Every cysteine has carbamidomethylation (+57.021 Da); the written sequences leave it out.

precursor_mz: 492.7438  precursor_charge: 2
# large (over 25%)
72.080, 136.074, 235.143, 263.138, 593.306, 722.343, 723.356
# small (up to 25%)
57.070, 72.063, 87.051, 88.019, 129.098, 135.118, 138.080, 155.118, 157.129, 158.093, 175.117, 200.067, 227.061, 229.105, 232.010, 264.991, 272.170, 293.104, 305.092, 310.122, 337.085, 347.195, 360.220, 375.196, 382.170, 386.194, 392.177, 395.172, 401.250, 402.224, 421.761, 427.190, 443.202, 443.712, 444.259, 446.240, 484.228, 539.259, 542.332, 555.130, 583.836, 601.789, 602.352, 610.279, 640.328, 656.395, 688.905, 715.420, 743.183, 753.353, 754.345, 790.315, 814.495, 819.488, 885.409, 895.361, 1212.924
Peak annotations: b2+ 263.14; y6+ 722.34; V immonium 72.08; a2+ 235.14; Y immonium 136.07; y7+ 885.41; int. YVE 392.18; y7++ 443.20; y1-NH3+ 158.09; y1+ 175.12; precursor-NH3++ 484.23
Call: VYVETM(ox)AR, about even; else VYEVTM(ox)AR, less likely

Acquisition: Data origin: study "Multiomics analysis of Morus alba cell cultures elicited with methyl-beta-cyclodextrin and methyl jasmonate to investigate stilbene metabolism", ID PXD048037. Sample source (organism): Morus alba. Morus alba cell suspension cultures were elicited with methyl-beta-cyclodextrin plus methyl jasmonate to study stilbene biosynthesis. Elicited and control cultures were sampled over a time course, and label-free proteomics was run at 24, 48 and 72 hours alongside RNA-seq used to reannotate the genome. The sample: material: suspension culture cells; extract: total protein, phenol extraction, tryptic digest. Proteolysis was carried out with trypsin. The instrument was 6550 iFunnel Q-TOF LC/MS, and the fragmentation method was CID.